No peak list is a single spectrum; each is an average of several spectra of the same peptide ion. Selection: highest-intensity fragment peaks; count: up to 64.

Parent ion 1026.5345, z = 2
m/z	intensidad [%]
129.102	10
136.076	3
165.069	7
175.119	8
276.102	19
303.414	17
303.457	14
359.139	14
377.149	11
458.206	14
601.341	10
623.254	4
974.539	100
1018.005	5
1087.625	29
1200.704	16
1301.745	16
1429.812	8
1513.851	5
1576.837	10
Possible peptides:
  M[Oxidation]QTVM[Oxidation]QTLLPYLNQALR 0.99
Cleavages seen: 10 of 16
Residues the ladder does not order: M1-Q2, P10-L12, N13-L16
Explained peaks: y1 (175.119), y5 (601.341), y8 (974.539), y9 (1087.625), y10 (1200.704), y11 (1301.745), y12 (1429.812), y13 (1576.837), b2 (276.102), b3 (377.149), b5 (623.254), b3-H2O (359.139), b4-H2O (458.206), parent-NH3(2+) (1018.005), imm(Y) (136.076)

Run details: Biological source: Escherichia coli. Ions fragmented via HCD.